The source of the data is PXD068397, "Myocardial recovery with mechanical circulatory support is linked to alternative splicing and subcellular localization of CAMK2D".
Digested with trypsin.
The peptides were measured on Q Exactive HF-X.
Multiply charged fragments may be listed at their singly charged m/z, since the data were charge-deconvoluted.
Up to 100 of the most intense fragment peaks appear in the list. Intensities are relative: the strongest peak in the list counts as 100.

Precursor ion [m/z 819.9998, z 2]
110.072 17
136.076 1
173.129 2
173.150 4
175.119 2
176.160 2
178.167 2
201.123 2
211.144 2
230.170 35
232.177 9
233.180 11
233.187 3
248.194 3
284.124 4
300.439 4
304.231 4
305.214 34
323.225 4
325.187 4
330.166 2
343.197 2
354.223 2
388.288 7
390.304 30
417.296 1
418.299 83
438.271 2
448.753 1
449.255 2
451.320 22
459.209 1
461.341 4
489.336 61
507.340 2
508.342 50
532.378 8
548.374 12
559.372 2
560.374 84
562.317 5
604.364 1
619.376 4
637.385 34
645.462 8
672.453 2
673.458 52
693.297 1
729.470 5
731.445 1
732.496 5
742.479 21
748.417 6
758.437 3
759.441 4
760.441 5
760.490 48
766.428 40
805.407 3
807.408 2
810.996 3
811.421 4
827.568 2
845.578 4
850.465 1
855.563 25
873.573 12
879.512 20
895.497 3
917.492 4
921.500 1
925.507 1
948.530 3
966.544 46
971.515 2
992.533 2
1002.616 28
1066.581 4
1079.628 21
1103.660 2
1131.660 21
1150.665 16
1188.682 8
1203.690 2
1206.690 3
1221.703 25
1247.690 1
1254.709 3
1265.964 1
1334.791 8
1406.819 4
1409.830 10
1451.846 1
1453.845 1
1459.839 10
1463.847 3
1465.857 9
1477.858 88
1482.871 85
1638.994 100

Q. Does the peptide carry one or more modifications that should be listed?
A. Yep: a TMTpro tag on the N-terminus and a TMTpro tag on K10.

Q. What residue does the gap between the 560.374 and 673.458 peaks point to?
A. The interval measures 113.084 and matches leucine or isoleucine (L/I), residue mass 113.084.

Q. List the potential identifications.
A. [TMTpro]-LAALSIEEGK[TMTpro]
Probability correct: 0.99
Alternative assignments: none found

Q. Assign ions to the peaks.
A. int. LS-CO at 173.129, int. LS at 201.123, whole tag at 305.214, int. SIE at 330.166, int. AALS at 343.197, a1 at 390.304, b1 at 418.299, y1 at 451.320, int. SIEE at 459.209, a2 at 461.341, b2 at 489.336, y2 at 508.342, a3 at 532.378, b3 at 560.374, y3-H2O at 619.376, y3 at 637.385, a4 at 645.462, b4 at 673.458, a5 at 732.496, b5-H2O at 742.479, y4-H2O at 748.417, b5 at 760.490, y4 at 766.428, precursor-H2O++ at 810.996, a6 at 845.578, b6-H2O at 855.563, b6 at 873.573, y5 at 879.512, y6-H2O at 948.530, y6 at 966.544, b7 at 1002.616, y7 at 1079.628, a8 at 1103.660, b8 at 1131.660, y8 at 1150.665, b9 at 1188.682, y9-H2O at 1203.690, y9 at 1221.703, precursor at 1638.994

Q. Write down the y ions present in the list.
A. y1, y2, y3, y4, y5, y6, y7, y8 and y9.

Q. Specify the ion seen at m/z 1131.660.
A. m/z 1131.660 corresponds to b8, i.e. the first 8 residues (LAALSIEE), charge 1+.

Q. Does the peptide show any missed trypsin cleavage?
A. Zero missed sites.